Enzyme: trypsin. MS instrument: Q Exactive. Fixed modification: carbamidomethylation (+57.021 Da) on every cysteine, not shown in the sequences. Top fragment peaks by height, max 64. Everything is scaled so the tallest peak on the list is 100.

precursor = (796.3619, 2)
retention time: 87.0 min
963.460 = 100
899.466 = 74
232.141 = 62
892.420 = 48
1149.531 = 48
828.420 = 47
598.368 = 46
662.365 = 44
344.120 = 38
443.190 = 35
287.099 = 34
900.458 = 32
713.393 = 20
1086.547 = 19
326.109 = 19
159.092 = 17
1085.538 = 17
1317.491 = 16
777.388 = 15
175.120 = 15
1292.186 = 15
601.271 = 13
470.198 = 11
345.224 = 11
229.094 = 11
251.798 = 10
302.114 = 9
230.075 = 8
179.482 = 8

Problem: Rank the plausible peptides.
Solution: VGGGGDWADDGLM[+15.9949]IGR 0.99

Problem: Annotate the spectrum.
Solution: 175.120 (y1), 232.141 (y2), 345.224 (y3), 662.365 (y6), 777.388 (y7), 892.420 (y8), 963.460 (y9), 1149.531 (y10), 443.190 (b6), 598.368 (y6-CH4SO), 713.393 (y7-CH4SO), 828.420 (y8-CH4SO), 1085.538 (y10-CH4SO), 229.094 (int GGGG), 230.075 (int GGD), 287.099 (int GGGD), 302.114 (int DW), 159.092 (imm W), 1086.547 (y10-CH4SO M+1)

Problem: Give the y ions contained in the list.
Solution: y1, y2, y3, y6, y7, y8, y9 and y10.